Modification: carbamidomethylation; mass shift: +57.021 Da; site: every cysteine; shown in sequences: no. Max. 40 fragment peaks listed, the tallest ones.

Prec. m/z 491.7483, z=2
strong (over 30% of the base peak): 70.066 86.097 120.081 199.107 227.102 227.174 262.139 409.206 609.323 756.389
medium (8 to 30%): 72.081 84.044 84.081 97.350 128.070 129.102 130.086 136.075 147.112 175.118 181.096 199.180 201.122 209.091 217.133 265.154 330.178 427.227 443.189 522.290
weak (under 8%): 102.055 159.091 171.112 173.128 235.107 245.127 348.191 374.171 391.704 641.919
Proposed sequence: (+26)-EAFSLFDK
Certainty: 0.80
Peak annotations: 84.044 imm. E-H2O; 84.081 imm. K-NH3; 86.097 imm. L/I; 102.055 imm. E; 120.081 imm. F; 128.070 a1; 129.102 y1-H2O; 130.086 y1-NH3; 147.112 y1; 173.128 internal SL-CO; 199.107 a2; 201.122 internal SL; 209.091 b2-H2O; 227.102 b2; 235.107 internal FS; 262.139 y2; 330.178 internal FSL-H2O; 348.191 internal FSL; 374.171 b3; 409.206 y3; 443.189 b4-H2O; 522.290 y4; 609.323 y5; 756.389 y6

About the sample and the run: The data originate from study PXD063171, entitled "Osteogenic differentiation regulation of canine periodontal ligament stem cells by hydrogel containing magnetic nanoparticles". Sample: Canis lupus lupus. Experimental condition: material: periodontal ligament stem cells. Proteins were digested with trypsin. Analysis was carried out on Q Exactive.